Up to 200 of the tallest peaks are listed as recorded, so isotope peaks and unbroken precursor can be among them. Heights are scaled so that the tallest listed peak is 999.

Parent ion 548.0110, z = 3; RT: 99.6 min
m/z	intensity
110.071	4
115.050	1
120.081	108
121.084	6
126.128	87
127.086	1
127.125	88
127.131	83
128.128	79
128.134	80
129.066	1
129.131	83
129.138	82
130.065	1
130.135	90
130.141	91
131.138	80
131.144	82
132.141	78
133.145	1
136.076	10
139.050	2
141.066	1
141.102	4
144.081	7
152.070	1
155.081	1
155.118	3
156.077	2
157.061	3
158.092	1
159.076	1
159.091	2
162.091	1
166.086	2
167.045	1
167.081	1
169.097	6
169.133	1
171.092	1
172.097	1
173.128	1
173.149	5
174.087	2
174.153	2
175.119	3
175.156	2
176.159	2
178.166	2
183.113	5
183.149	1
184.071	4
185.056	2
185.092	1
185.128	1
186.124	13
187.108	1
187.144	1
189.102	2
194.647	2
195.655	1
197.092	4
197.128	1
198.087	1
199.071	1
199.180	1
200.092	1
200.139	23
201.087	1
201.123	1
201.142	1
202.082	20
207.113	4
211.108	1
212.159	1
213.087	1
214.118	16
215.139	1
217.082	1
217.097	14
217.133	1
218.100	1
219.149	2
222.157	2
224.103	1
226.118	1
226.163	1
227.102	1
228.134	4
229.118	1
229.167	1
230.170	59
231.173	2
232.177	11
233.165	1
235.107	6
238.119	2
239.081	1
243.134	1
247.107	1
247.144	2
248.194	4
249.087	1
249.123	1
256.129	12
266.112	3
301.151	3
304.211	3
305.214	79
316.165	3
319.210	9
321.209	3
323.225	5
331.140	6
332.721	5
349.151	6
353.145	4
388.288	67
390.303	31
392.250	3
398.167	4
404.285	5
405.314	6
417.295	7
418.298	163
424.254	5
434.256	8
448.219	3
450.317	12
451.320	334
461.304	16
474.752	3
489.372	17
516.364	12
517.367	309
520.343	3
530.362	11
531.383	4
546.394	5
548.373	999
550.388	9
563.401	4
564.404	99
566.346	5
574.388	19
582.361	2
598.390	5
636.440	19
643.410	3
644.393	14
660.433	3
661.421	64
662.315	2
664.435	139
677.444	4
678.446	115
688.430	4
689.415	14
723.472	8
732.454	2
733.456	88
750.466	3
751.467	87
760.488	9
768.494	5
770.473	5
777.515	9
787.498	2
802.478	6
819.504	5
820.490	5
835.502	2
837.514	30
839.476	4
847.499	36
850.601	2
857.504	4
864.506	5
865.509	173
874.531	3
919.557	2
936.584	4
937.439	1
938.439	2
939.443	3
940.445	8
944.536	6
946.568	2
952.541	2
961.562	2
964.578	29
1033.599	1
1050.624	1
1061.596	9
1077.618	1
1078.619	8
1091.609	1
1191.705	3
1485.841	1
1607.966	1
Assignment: (tmtpro)-LVFSNVNLK(tmtpro)
Conf.: 99%
Runners-up: none in contention
Modified residues: a TMTpro tag on the N-terminus and a TMTpro tag on K9 | Formula: C64[13C]14H130N14[15N]4O19 | Theoretical neutral mass: 1641.0111 Da | Precursor error: +0.1 ppm | Explained intensity: 67% | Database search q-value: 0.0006 | Protein match: DNA damage-binding protein 1 (Ddb1, Q3U1J4) | Taxon: Mus musculus | Precursor neutral mass: 1641.011 Da | Order not shown by the fragments: none
Assigned peaks: [(120.081, "imm F"), (121.084, "imm F isotope"), (126.128, "reporter ion"), (127.125, "reporter ion"), (127.131, "reporter ion"), (128.128, "reporter ion"), (128.134, "reporter ion"), (129.131, "reporter ion"), (129.138, "reporter ion"), (130.135, "reporter ion"), (130.141, "reporter ion"), (131.138, "reporter ion"), (131.144, "reporter ion"), (132.141, "reporter ion"), (133.145, "reporter ion"), (174.087, "SN-CO internal"), (184.071, "SN-H2O internal"), (186.124, "NV-CO internal"), (200.139, "NL-CO internal"), (201.142, "NL-CO internal isotope"), (202.082, "SN internal"), (207.113, "FS-CO internal"), (214.118, "NV internal"), (217.097, "FS-H2O internal"), (218.100, "FS-H2O internal isotope"), (219.149, "VF-CO internal"), (226.163, "y1^2+"), (228.134, "NL internal"), (235.107, "FS internal"), (247.144, "VF internal"), (301.151, "SNV internal"), (305.214, "tag ion"), (331.140, "FSN-H2O internal"), (349.151, "FSN internal"), (390.303, "a1"), (418.298, "b1"), (448.219, "VFSN internal"), (451.320, "y1"), (489.372, "a2"), (517.367, "b2"), (546.394, "y2-H2O"), (564.404, "y2"), (636.440, "a3"), (660.433, "y3-H2O"), (661.421, "y3-NH3"), (664.435, "b3"), (678.446, "y3"), (723.472, "a4"), (733.456, "b4-H2O"), (751.467, "b4"), (760.488, "y4-NH3"), (777.515, "y4"), (837.514, "a5"), (847.499, "b5-H2O"), (865.509, "b5"), (874.531, "y5-NH3"), (936.584, "a6"), (946.568, "b6-H2O"), (961.562, "y6-NH3"), (964.578, "b6"), (1050.624, "a7"), (1061.596, "b7-NH3"), (1078.619, "b7"), (1191.705, "b8")]

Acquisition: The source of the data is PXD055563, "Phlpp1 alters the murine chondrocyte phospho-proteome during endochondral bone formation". Species sampled: Mus musculus. The sample: material: chondrocytes; extract: total protein (unenriched); fraction: 01. Proteolysis was carried out with trypsin. The instrument was Orbitrap Fusion Lumos.